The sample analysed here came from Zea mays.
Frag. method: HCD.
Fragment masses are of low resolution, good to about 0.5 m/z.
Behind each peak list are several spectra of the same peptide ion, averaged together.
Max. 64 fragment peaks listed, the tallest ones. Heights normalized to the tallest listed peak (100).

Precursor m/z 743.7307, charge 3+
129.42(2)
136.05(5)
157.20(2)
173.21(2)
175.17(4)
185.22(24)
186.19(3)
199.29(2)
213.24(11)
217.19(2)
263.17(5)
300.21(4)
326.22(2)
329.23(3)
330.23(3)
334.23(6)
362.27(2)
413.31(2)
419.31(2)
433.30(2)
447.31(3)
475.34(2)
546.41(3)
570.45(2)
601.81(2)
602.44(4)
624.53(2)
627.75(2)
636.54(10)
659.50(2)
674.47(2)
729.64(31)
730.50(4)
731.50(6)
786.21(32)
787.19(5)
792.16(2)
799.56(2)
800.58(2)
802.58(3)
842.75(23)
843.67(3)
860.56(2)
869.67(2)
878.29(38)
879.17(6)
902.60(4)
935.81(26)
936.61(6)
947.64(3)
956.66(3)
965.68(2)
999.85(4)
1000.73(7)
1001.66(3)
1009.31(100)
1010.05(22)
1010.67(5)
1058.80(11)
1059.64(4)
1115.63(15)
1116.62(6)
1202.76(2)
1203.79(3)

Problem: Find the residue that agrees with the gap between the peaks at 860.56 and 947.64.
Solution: The spacing comes out at 87.08. That corresponds to serine (S), residue mass 87.03.

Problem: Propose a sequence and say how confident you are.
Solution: IVFDALLWRPASEGSNGQIR
P(correct): 99%
Other contenders: none

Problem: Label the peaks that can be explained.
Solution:
1009.31 y18^2+
878.29 y16^2+
786.21 y14^2+
729.64 y13^2+
935.81 y17^2+
185.22 a2
842.75 y15^2+
1115.63 y11
1058.80 y19^2+
213.24 b2
636.54 y12^2+
731.50 y7
1116.62 y11 isotope
175.17 y1
546.41 b5
947.64 y9
674.47 y6
659.50 b6
860.56 y8
157.20 y1-H2O
570.45 y5-NH3
475.34 b4

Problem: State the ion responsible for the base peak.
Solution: m/z 1009.31 is labelled y18^2+, which refers to the last 18 residues (FDALLWRPASEGSNGQIR), charge 2+.

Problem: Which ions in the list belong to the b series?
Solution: b2, b4, b5 and b6.

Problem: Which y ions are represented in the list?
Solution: y1, y6, y7, y8, y9, y11, y12, y13, y14, y15, y16, y17, y18 and y19.